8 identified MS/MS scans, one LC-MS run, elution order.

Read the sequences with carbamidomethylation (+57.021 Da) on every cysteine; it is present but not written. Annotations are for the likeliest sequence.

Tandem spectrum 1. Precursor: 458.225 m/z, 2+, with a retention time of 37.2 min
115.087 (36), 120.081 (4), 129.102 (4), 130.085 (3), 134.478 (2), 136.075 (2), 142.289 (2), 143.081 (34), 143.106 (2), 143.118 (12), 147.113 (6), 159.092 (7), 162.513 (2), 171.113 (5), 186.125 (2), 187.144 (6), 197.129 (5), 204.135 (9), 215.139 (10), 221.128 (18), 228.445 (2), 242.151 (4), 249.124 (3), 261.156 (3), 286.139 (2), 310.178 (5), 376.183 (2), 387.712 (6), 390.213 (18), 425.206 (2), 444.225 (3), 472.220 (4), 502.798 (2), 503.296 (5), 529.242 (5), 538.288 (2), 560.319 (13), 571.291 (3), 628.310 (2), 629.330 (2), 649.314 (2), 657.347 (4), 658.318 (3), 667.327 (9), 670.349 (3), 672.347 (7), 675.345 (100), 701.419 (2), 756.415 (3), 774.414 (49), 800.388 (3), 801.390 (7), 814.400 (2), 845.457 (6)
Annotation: 147.113: y1, 310.178: y2, 425.206: y3, 538.288: y4, 667.327: y5, 814.400: y6, 249.124: b2, 129.102: y1-H2O, 130.085: y1-NH3, 649.314: y5-H2O, 221.128: a2, 120.081: imm(F), 136.075: imm(Y)
Top hit: TFELDYK (prob. 90%)
Elemental formula: C43H62N8O14; Calculated mass: 914.4385 Da; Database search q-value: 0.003; Source protein: Beta-galactosidase (Glb1, A6I3N5); Taxon: Rattus norvegicus

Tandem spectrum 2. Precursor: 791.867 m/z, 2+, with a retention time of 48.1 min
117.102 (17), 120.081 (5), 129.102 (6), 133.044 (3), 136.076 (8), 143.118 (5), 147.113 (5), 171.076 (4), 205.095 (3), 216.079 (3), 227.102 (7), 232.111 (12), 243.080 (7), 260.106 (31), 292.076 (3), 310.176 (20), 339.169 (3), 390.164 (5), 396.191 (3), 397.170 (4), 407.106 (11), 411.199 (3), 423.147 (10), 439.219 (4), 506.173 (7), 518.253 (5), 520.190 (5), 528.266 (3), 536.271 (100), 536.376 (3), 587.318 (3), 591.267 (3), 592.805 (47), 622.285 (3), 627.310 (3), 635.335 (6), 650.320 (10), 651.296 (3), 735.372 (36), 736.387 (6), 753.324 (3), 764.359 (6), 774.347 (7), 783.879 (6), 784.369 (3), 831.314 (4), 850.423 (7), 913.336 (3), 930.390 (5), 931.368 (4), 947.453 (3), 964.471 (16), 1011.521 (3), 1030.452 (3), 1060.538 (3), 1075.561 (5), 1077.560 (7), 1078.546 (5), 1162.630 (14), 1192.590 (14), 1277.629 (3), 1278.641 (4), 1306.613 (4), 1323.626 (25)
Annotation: 147.113: y1, 310.176: y2, 439.219: y3, 536.271: y4, 635.335: y5, 736.387: y6, 850.423: y7, 964.471: y8, 1077.560: y9, 1192.590: y10, 1323.626: y11, 260.106: b2, 506.173: b4, 129.102: y1-H2O, 947.453: y8-NH3, 1060.538: y9-NH3, 930.390: b8-H2O, 931.368: b8-NH3, 232.111: a2, 227.102: internal PE, 292.076: internal CM, 390.164: internal PEY, 407.106: internal CMD, 520.190: internal CMDL, 133.044: imm(C(cam)), 136.076: imm(Y)
Top hit: VCMDLNNTVPEYK (prob. 99%)
Elemental formula: C67H107N17O23S2; Calculated mass: 1581.7167 Da; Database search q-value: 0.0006; Source protein: Guanine deaminase (Gda, Q9WTT6); Taxon: Rattus norvegicus

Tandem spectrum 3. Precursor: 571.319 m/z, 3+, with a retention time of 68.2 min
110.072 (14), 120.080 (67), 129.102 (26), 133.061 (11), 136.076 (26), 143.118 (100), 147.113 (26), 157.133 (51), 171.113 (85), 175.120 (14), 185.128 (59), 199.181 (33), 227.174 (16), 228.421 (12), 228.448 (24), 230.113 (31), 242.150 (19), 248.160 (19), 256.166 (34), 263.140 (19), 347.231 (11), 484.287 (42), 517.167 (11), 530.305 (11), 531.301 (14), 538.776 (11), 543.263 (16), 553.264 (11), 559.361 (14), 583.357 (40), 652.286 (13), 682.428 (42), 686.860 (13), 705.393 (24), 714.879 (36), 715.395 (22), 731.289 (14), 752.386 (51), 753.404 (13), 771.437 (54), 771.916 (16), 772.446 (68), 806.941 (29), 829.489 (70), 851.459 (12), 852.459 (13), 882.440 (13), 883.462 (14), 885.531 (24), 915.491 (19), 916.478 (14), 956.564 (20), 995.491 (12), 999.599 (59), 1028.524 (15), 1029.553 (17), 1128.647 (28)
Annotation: 147.113: y1, 248.160: y2, 347.231: y3, 484.287: y4, 583.357: y5, 682.428: y6, 829.489: y7, 999.599: y9, 1128.647: y10, 714.879: y13++, 806.941: y15++, 171.113: b2, 883.462: b9, 129.102: y1-H2O, 143.118: a2, 157.133: internal AL-CO, 185.128: internal AL, 242.150: internal ALG, 110.072: imm(H), 120.080: imm(F)
Top hit: VALGNEEGLFVVHVTK (prob. 99%)
Elemental formula: C78H126N20O23; Calculated mass: 1710.9305 Da; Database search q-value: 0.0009; Source protein: Serine/threonine-protein kinase MRCK alpha (Cdc42bpa, O54874); Taxon: Rattus norvegicus

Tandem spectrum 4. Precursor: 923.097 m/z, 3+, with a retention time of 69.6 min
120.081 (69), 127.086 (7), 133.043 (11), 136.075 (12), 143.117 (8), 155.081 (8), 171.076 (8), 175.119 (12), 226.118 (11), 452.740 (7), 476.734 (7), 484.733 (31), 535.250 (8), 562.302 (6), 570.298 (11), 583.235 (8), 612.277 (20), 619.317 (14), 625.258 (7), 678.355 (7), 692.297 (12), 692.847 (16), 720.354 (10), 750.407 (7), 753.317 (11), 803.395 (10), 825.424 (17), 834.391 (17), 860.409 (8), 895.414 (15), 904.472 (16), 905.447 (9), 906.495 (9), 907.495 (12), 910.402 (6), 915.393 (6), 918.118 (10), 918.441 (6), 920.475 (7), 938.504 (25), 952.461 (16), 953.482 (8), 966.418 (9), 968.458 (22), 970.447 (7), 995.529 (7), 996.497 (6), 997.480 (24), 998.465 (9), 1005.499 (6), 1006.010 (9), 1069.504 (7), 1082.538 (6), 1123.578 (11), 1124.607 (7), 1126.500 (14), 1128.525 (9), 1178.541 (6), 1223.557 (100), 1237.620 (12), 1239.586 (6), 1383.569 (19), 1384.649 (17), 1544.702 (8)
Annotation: 175.119: y1, 720.354: y6, 834.391: y7, 1126.500: y9, 1223.557: y10, 612.277: y10++, 1383.569: y11, 692.297: y11++, 915.393: y15++, 678.355: b6, 825.424: b7, 938.504: b8, 995.529: b9, 1123.578: b10, 562.302: b10++, 1237.620: b11, 619.317: b11++, 692.847: b12++, 1544.702: b13, 120.081: imm(F), 133.043: imm(C(cam)), 136.075: imm(Y)
Top hit: ALLHNEFLGQNFCPEYNTEEVSR (prob. 99%)
Elemental formula: C121H179N33O40S; Calculated mass: 2766.2708 Da; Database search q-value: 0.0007

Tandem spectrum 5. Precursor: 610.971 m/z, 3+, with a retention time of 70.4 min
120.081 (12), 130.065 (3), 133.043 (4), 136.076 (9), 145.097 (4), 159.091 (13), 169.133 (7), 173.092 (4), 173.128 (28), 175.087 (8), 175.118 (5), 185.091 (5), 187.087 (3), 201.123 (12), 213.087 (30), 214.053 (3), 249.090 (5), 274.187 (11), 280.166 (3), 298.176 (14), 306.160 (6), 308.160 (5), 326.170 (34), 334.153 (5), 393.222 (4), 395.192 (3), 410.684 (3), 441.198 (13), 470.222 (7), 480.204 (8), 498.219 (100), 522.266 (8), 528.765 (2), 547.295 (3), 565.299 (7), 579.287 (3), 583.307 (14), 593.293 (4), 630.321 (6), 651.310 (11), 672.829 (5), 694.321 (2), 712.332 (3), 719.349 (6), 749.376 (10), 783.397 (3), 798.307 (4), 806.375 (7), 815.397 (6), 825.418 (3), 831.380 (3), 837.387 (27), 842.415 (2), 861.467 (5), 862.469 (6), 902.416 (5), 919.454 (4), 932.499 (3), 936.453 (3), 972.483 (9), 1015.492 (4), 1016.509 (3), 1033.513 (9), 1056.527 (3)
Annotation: 175.118: y1, 719.349: y6, 806.375: y7, 919.454: y8, 1056.527: y9, 528.765: y9++, 593.293: y10++, 749.376: y13++, 842.415: y14++, 334.153: b2, 306.160: a2, 120.081: imm(F), 159.091: imm(W)
Top hit: FWLQAEHLSPDANFR (prob. 90%)
Elemental formula: C85H119N23O23; Calculated mass: 1829.8849 Da; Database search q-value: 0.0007; Source protein: Myomesin 2 (Myom2, A0A8I6AC90); Taxon: Rattus norvegicus
Probably co-isolated: SLADVDTILAHTM[Oxidation]GDVR, charge 3, m/z 610.64; its peaks: 201.123: b2, 274.187: y2, 694.321: y6, 831.380: y7, 902.416: y8, 1015.492: y9

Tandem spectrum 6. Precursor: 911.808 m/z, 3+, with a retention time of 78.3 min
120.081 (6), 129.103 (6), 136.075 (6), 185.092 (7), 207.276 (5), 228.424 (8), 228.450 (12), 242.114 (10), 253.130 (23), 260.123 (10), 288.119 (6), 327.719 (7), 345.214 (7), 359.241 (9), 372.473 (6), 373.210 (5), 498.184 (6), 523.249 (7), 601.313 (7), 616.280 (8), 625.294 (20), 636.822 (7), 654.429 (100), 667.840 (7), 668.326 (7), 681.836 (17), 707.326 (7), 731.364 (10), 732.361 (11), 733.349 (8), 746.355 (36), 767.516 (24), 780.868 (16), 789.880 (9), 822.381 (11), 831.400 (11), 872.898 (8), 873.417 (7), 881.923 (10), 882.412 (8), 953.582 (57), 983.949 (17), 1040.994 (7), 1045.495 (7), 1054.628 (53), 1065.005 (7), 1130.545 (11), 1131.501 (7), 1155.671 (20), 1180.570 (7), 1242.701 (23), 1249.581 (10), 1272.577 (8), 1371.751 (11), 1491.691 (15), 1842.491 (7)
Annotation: 359.241: y3, 654.429: y6, 327.719: y6++, 767.516: y7, 953.582: y9, 1054.628: y10, 1155.671: y11, 1242.701: y12, 1371.751: y13, 601.313: b5, 1045.495: b9, 523.249: b9++, 1249.581: b11, 625.294: b11++, 681.836: b12++, 1491.691: b13, 746.355: b13++, 789.880: b14++, 983.949: b18++, 616.280: b11-H2O++, 780.868: b14-H2O++, 831.400: b15-H2O++, 881.923: b16-H2O++, 882.412: b16-NH3++, 242.114: internal TTG-H2O, 260.123: internal TTG, 288.119: internal TGE, 120.081: imm(F)
Top hit: KTFSHELSDFGLESTTGEIPVVAIR (prob. 90%)
Elemental formula: C122H193N31O40; Calculated mass: 2732.4021 Da; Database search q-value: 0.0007; Source protein: Protein disulfide-isomerase A3 (Pdia3, P11598); Taxon: Rattus norvegicus

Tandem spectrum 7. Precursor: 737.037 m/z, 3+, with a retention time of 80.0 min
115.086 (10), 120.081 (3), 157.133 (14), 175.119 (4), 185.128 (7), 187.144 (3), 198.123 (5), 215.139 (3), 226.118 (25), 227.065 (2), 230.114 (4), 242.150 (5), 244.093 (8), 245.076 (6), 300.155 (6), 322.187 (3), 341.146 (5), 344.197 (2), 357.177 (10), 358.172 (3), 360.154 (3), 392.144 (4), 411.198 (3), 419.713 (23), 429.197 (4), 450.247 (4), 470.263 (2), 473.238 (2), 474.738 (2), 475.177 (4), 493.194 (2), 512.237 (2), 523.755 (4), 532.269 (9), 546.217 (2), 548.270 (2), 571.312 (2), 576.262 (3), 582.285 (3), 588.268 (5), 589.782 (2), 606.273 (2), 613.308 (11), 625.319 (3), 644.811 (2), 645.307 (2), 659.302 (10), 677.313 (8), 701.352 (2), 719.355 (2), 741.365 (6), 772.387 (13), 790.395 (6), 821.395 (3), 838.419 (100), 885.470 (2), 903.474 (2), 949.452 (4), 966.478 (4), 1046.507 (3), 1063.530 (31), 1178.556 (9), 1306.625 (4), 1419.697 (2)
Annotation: 175.119: y1, 322.187: y2, 450.247: y3, 613.308: y4, 741.365: y5, 838.419: y6, 419.713: y6++, 966.478: y7, 1063.530: y8, 532.269: y8++, 1178.556: y9, 589.782: y9++, 1306.625: y10, 1419.697: y11, 185.128: b2, 300.155: b3, 429.197: b4, 576.262: b5, 677.313: b6, 790.395: b7, 903.474: b8, 821.395: y6-NH3, 411.198: y6-NH3++, 949.452: y7-NH3, 1046.507: y8-NH3, 523.755: y8-NH3++, 644.811: y10-H2O++, 701.352: y11-H2O++, 659.302: b6-H2O, 772.387: b7-H2O, 885.470: b8-H2O, 157.133: a2, 548.270: a5, 187.144: internal TI-CO, 198.123: internal PQ-CO, 215.139: internal TI, 226.118: internal PQ, 227.065: internal DE-H2O, 242.150: internal IQ, 244.093: internal QD, 245.076: internal DE, 341.146: internal QDP, 357.177: internal IQD, 392.144: internal DEF, 470.263: internal IIQD, 493.194: internal DEFT, 120.081: imm(F)
Top hit: ALDEFTIIQDPQPQYQFR (prob. 99%)
Elemental formula: C101H149N25O31; Calculated mass: 2208.0851 Da; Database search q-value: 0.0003; Source protein: Complement C1r subcomponent (C1r, B5DEH7); Taxon: Rattus norvegicus

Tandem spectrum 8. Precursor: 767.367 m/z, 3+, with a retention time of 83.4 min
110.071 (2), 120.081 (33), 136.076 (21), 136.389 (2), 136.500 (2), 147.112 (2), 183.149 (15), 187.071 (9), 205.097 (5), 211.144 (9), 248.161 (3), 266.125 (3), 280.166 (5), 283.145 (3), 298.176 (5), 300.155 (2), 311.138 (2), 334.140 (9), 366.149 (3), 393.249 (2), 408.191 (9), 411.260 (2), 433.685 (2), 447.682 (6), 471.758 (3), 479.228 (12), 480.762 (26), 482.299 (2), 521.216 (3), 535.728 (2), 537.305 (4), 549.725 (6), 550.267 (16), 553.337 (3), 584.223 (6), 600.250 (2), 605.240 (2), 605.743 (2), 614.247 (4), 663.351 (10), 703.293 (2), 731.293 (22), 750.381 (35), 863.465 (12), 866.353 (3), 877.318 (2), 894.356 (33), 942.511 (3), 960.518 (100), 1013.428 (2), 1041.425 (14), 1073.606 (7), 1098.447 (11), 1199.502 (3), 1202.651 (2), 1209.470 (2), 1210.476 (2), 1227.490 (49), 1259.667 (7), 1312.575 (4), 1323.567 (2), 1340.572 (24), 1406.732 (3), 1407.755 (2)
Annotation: 147.112: y1, 248.161: y2, 408.191: y3, 479.228: y4, 550.267: y5, 663.351: y6, 750.381: y7, 863.465: y8, 960.518: y9, 480.762: y9++, 1073.606: y10, 537.305: y10++, 1202.651: y11, 1259.667: y12, 1406.732: y13, 266.125: b2, 584.223: b5, 731.293: b6, 366.149: b6++, 894.356: b7, 447.682: b7++, 1041.425: b8, 521.216: b8++, 1098.447: b9, 549.725: b9++, 1227.490: b10, 614.247: b10++, 1340.572: b11, 942.511: y9-H2O, 471.758: y9-H2O++, 1209.470: b10-H2O, 605.240: b10-H2O++, 703.293: a6, 1013.428: a8, 1312.575: a11, 183.149: internal LP-CO, 187.071: internal GE, 205.097: internal FG, 211.144: internal LP, 280.166: internal PLS-H2O, 283.145: internal FY-CO, 298.176: internal PLS, 300.155: internal GEL, 311.138: internal FY, 334.140: internal FGE, 411.260: internal LPLS, 482.299: internal PLSLA, 553.337: internal PLSLAA, 110.071: imm(H), 120.081: imm(F), 136.076: imm(Y), 605.743: b10-H2O++ isotope, 1210.476: b10-H2O isotope
Top hit: HQGTCFYFGELPLSLAACTK (prob. 99%)
Elemental formula: C103H154N26O30S2; Calculated mass: 2299.0766 Da; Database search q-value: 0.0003; Source protein: Transient receptor potential cation channel subfamily V member 2 (Trpv2, Q9WUD2); Taxon: Rattus norvegicus

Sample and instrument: Source species: Rattus norvegicus. Decellularized scaffolds trypsin-digested; peptides separated on EASY-nLC 1000 nano-UHPLC, NSI ionization, analysed label-free (4D) on Orbitrap Exploris 480. Experimental condition: material: decellularized polycaprolactone fiber reinforced biotube. Proteolytic enzyme: trypsin. The spectra were recorded with HCD fragmentation.